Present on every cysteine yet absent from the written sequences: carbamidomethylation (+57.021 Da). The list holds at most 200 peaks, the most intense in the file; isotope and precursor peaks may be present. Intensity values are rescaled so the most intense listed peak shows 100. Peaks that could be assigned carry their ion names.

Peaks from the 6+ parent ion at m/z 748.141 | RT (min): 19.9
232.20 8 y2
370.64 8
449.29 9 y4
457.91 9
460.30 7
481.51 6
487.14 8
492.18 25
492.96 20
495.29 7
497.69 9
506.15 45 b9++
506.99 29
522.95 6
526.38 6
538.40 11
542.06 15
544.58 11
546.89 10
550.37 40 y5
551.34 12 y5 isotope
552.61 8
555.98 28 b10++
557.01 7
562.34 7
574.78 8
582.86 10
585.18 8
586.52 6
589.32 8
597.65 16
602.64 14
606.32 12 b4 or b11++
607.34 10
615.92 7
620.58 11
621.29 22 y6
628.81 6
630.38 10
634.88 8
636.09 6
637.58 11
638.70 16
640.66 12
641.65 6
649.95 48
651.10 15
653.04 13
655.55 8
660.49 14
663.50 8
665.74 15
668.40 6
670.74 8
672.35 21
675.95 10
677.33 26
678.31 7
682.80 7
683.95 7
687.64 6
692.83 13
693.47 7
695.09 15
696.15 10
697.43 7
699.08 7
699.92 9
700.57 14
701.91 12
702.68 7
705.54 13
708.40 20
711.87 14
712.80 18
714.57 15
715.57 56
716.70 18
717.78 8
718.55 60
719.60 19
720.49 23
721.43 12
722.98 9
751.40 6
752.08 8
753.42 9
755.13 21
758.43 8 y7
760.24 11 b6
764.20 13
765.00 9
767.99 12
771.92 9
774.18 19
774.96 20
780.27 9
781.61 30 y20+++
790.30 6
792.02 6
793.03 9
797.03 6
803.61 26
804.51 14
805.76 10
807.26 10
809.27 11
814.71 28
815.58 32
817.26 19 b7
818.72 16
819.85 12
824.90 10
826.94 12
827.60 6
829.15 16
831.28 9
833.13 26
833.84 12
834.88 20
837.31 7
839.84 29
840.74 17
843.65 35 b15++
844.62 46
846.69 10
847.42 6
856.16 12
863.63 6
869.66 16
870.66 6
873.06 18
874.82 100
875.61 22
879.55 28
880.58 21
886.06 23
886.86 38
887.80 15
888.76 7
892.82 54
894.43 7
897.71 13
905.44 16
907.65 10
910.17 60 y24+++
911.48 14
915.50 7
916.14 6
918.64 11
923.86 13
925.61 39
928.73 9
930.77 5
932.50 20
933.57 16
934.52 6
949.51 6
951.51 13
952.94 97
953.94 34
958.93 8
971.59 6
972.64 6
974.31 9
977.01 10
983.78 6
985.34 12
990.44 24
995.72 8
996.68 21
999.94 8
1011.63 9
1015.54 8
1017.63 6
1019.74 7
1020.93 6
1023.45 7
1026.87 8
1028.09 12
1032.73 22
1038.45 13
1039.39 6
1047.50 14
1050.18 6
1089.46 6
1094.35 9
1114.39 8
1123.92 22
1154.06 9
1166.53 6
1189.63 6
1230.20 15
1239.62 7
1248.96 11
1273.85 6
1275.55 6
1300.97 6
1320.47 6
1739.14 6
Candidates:
* RCECGPGGHVTCQEGAACGPHEECRLEDGVQACHATGCGR via the M+1 peak - 65%
* RCECGPGGHVTCQEGAACGPHEECRLEDGVQ(deam)ACHATGCGR - 10%
* RCECGPGGHVTCQ(deam)EGAACGPHEECRLEDGVQACHATGCGR - 5%
Source protein: IgGFc-binding protein (FCGBP, Q9Y6R7) | Protein positions: 4816-4855 | Organism: Homo sapiens

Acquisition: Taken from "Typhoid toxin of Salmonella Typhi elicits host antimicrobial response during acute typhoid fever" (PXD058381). Sampled organism(s): Homo sapiens. Sample conditions: material: blood plasma, immunodepleted of 14 abundant proteins. The protease here was trypsin. The mass spectrometer used was LTQ Orbitrap Elite, with CID as the fragmentation method. Fragment masses are of low resolution, good to about 0.5 m/z.